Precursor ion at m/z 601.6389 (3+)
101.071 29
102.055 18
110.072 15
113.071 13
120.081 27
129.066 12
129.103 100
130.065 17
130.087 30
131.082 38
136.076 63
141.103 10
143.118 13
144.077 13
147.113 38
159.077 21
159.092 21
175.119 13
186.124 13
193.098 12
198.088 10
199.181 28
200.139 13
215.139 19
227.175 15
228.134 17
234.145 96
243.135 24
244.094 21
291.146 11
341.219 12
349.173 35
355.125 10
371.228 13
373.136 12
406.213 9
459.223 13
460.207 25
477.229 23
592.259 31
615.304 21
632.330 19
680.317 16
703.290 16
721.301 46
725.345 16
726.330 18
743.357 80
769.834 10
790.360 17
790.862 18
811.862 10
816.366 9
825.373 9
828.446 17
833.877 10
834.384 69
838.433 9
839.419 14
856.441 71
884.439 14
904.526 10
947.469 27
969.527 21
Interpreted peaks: 147.113 (y1 +K), 234.145 (y2 +S), 349.173 (y3 +N(deam)), 477.229 (y4 +Q), 592.259 (y5 +D), 721.301 (y6 +E), 834.384 (y7 +L), 947.469 (y8 +I), 371.228 (b3 +KLE), 615.304 (b5 +ED), 743.357 (b6 +Q), 856.441 (b7 +I), 969.527 (b8 +I), 129.103 (y1-H2O), 130.087 (y1-NH3), 459.223 (y4-H2O), 460.207 (y4-NH3), 703.290 (y6-H2O), 725.345 (b6-H2O), 726.330 (b6-NH3), 838.433 (b7-H2O), 839.419 (b7-NH3), 828.446 (a7), 199.181 (II-CO internal), 215.139 (LE-CO internal), 227.175 (II internal), 243.135 (LE internal), 244.094 (DQ internal), 355.125 (EDQ-H2O internal), 373.136 (EDQ internal), 101.071 (imm. Q), 102.055 (imm. E)
Suggested sequence: KLEEDQIILEDQN(deam)SK (0.99)
PTMs: deamidation on N13; Formula: C76H127N19O31; Theoretical neutral mass: 1801.8945 Da; Mass error: +0.2 ppm; Intensity explained: 66%; Backbone bonds with an ion: 11 of 14; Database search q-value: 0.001; Observed mass: 1801.895 Da; Order not shown by the fragments: K1-E3, E4-D5

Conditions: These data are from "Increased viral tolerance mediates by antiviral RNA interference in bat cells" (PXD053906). Sample organism: Pteropus alecto. Sample details: strain: PaKi (bat kidney cell line); material: cell lysate immunoprecipitate; treatment: Sindbis virus (SINV-GFP) infection; dose: MOI 0.5; time: 24 h post infection; extract: J2 anti-dsRNA antibody pull-down. The protease here was trypsin. Instrument used: Q Exactive HF. Fragmentation used: HCD.